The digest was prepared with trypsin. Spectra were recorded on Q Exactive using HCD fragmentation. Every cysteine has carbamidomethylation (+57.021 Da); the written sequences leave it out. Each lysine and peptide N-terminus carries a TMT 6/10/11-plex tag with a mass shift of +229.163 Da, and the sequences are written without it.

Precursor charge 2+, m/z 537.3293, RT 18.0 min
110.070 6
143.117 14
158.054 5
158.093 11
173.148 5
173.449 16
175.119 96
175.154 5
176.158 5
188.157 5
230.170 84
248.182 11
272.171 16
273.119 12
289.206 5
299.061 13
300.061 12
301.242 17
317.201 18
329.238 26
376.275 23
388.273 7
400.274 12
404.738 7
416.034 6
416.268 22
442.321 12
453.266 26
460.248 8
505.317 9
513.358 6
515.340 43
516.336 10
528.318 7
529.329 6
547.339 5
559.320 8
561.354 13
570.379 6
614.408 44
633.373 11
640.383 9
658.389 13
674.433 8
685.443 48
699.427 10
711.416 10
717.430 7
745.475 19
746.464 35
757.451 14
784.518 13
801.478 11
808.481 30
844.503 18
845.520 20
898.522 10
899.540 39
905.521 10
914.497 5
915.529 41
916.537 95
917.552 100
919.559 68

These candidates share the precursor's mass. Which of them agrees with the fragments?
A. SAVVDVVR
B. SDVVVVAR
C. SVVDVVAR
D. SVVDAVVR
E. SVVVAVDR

The answer is E, SVVVAVDR. In terms of matched b and y ions, the counts are 4 for A, 4 for B, 8 for C, 8 for D and 12 for E.

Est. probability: 0.99
Fragment matches:
158.093	y1-NH3+
175.119	y1+
230.170	tag ion
273.119	y2-NH3+
289.206	a1+
317.201	b1+
388.273	a2+
416.268	b2+
460.248	y4+
515.340	b3+
528.318	precursor-H2O++
559.320	y5+
614.408	b4+
640.383	y6-H2O+
658.389	y6+
685.443	b5+
757.451	y7+
784.518	b6+
899.540	b7+